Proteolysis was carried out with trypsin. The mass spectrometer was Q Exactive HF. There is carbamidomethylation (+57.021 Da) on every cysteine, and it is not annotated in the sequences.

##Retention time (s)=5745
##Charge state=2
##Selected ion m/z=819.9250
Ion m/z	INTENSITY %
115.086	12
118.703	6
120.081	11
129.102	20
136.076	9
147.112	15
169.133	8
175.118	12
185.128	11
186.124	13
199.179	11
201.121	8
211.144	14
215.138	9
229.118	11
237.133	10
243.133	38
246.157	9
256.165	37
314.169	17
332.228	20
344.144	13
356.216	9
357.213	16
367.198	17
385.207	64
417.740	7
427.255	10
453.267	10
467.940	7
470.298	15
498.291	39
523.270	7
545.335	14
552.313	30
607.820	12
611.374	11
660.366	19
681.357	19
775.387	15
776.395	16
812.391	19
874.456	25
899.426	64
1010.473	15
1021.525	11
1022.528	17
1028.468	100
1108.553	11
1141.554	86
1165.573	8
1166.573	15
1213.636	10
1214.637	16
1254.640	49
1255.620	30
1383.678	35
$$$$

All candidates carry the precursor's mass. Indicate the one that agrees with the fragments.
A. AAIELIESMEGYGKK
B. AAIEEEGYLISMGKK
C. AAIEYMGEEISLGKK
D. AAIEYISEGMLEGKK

A, namely AAIELIESMEGYGKK. A count of matched b and y ions gives 14 for A, 6 for B, 6 for C and 6 for D.

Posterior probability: 99%
Peak assignments:
1028.468 → y9
1141.554 → y10
899.426 → y8
385.207 → b4
1254.640 → y11
498.291 → b5
243.133 → IE internal
256.165 → b3
1383.678 → y12
552.313 → y5
332.228 → y3
129.102 → y1-H2O
681.357 → y6
812.391 → y7
367.198 → b4-H2O
314.169 → AIE internal
357.213 → a4
470.298 → a5
147.112 → y1
186.124 → GK internal
115.086 → a2
185.128 → AI internal
611.374 → b6
427.255 → AIEL internal
136.076 → imm Y
215.138 → IE-CO internal
356.216 → IEL internal